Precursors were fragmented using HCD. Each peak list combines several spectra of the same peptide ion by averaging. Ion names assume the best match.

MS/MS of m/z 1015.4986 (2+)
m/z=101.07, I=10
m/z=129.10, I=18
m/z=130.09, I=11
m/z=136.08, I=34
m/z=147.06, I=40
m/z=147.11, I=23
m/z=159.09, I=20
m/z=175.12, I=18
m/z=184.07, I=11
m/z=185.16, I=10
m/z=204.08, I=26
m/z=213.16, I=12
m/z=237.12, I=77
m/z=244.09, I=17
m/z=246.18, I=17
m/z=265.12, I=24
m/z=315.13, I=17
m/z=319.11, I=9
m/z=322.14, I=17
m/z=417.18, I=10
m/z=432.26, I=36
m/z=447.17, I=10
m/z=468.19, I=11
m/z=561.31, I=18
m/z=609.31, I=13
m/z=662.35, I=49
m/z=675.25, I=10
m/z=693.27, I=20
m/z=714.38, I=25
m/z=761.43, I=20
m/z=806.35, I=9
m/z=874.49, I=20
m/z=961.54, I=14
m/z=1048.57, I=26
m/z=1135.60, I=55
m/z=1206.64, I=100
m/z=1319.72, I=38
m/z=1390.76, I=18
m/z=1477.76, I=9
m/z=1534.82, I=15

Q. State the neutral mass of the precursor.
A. 2028.983 Da. Working: subtract the proton mass 1.00728 from the m/z, then multiply by 2.

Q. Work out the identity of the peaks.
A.
147.11 → y1 +K
246.18 → y2 +V
432.26 → y3 +W
561.31 → y4 +E
662.35 → y5 +T
761.43 → y6 +V
961.54 → y8 +SL
1048.57 → y9 +S
1135.60 → y10 +S
1206.64 → y11 +A
1319.72 → y12 +I
1390.76 → y13 +A
1534.82 → y15 +GS
265.12 → b2 +TY
322.14 → b3 +G
129.10 → y1-H2O
130.09 → y1-NH3
693.27 → b7-H2O
806.35 → b8-H2O
237.12 → a2
185.16 → internal LV-CO
213.16 → internal LV
319.11 → internal C(pam)GS
417.18 → internal TEW
136.08 → immonium Y
159.09 → immonium W

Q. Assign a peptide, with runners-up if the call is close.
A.
1) TYGC(pam)GSAIASSSLVTEWVK, confident, 99%

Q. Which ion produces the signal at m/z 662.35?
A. m/z: 662.35 | Ion: y5 | Description: the last 5 residues (TEWVK), charge 1+

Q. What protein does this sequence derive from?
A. Iron-sulfur cluster assembly scaffold protein IscU (iscU, P0ACD4), residues 60 to 78.

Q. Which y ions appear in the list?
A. y1, y2, y3, y4, y5, y6, y8, y9, y10, y11, y12, y13 and y15.